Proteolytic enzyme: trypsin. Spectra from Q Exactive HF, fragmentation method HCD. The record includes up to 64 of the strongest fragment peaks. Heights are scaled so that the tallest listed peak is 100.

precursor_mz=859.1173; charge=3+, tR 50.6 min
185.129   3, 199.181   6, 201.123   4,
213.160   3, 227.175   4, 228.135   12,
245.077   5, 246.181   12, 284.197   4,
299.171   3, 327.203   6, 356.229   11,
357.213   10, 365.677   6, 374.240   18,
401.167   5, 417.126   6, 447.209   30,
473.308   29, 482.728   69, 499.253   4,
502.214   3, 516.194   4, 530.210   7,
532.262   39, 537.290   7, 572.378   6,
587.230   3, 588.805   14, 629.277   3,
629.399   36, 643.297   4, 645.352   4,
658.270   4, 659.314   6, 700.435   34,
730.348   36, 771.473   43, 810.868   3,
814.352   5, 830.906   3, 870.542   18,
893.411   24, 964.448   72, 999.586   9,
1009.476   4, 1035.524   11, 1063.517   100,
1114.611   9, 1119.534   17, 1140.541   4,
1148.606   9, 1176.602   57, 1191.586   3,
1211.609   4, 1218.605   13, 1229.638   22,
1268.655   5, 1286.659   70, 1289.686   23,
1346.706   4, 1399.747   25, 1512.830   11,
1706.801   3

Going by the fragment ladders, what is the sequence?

Precursor at m/z 859.1173 and 3+, hence neutral mass 2574.330 Da.

From a start of water plus a proton (19.018), the y ions read from the C-terminal end:
y2 246.181: +227.163 = a gap, perhaps K + V
y3 374.240: +128.059 = Q
y4 473.308: +99.068 = V
y5 572.378: +99.070 = V
y6 629.399: +57.021 = G
y7 700.435: +71.036 = A
y8 771.473: +71.038 = A
y9 870.542: +99.069 = V
y10 999.586: +129.044 = E
y11 1114.611: +115.025 = D
y12 1229.638: +115.027 = D
y13 1286.659: +57.021 = G
y14 1399.747: +113.088 = L/I
y15 1512.830: +113.083 = L/I
Delta mass, final y ion to intact peptide (MH+): 1062.51 = an unread stretch

From the N-terminus, the b series, with one proton (1.007) as its origin:
b ion 659.314: +658.307 = an unread stretch
b ion 730.348: +71.034 = A
b ion 893.411: +163.063 = Y
b ion 964.448: +71.037 = A
b ion 1063.517: +99.069 = V
b ion 1176.602: +113.085 = L/I
b ion 1289.686: +113.084 = L/I
b ion 1346.706: +57.020 = G

So far the sequence reads {658.307}AYAVLLGDDEVAAGVVQ{227.163}, with masses in place of the unread parts. Read L as L or I.

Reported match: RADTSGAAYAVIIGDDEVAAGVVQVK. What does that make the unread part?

RADTSGA weighs 658.303, for the gap of 658.307.
VK weighs 227.163, for the gap of 227.163.
Calculated mass 2574.329 Da; observed 2574.330 Da.

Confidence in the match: 99%
Marked peaks:
| m/z | ion |
|---|---|
| 199.181 | int. II-CO |
| 213.160 | int. VI |
| 227.175 | int. II |
| 228.135 | int. VQ |
| 245.077 | int. DE |
| 246.181 | y2 |
| 284.197 | int. AVI |
| 299.171 | int. VAAG |
| 327.203 | int. VVQ |
| 356.229 | y3-H2O |
| 357.213 | y3-NH3 |
| 365.677 | b8²⁺ |
| 374.240 | y3 |
| 401.167 | int. IGDD |
| 417.126 | int. GDDE |
| 447.209 | b9²⁺ |
| 473.308 | y4 |
| 482.728 | b10²⁺ |
| 532.262 | b11²⁺ |
| 572.378 | y5 |
| 588.805 | b12²⁺ |
| 629.399 | y6 |
| 645.352 | b13²⁺ |
| 659.314 | b7 |
| 700.435 | y7 |
| 730.348 | b8 |
| 771.473 | y8 |
| 870.542 | y9 |
| 893.411 | b9 |
| 964.448 | b10 |
| 999.586 | y10 |
| 1035.524 | a11 |
| 1063.517 | b11 |
| 1114.611 | y11 |
| 1148.606 | a12 |
| 1176.602 | b12 |
| 1229.638 | y12 |
| 1268.655 | y13-H2O |
| 1286.659 | y13 |
| 1289.686 | b13 |
| 1346.706 | b14 |
| 1399.747 | y14 |
| 1512.830 | y15 |